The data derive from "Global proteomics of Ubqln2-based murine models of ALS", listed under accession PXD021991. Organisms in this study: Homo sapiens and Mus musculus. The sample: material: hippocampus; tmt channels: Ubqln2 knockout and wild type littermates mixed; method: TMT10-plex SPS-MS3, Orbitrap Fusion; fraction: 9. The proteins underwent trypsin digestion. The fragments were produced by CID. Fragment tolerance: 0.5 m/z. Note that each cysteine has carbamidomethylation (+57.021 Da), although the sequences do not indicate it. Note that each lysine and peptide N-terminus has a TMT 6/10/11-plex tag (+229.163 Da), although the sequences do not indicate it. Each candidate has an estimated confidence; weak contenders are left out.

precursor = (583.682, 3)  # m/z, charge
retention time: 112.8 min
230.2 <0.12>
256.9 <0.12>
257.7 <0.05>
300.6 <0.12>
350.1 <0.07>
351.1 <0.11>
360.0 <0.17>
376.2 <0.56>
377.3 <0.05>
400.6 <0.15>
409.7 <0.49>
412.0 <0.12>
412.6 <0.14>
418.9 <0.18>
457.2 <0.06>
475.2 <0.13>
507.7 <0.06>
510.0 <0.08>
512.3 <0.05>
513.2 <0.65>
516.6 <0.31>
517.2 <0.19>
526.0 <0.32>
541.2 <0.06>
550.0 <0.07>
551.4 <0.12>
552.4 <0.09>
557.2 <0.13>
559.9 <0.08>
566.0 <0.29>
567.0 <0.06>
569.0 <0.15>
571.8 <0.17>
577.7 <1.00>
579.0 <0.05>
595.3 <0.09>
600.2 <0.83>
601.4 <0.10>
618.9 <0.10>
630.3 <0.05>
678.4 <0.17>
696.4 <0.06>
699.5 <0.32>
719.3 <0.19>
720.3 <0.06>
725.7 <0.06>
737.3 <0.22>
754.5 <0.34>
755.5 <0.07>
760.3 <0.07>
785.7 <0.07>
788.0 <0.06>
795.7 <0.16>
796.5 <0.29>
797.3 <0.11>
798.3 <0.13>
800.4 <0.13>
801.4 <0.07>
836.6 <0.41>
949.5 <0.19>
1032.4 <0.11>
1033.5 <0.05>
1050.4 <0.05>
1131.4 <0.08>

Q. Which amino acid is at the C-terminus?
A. K = lysine.

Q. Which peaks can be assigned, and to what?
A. 376.2 (y1+), 513.2 (y2+), 600.2 (y3+), 300.6 (y3++), 699.5 (y4+), 350.1 (y4++), 800.4 (y5+), 400.6 (y5++), 457.2 (y6++), 557.2 (y8++), 737.3 (b5+), 836.6 (b6+), 418.9 (b6++), 949.5 (b7+), 475.2 (b7++), 1050.4 (b8+), 526.0 (b8++), 618.9 (b10++), 719.3 (b5-H2O+), 409.7 (b6-H2O++), 678.4 (b11-H2O++), 577.7 (precursor-H2O+++), 377.3 (y1+ isotope), 601.4 (y3+ isotope), 720.3 (b5-H2O+ isotope), 801.4 (y5+ isotope)

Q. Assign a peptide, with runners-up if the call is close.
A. SAFTTVLTVSHK (99%)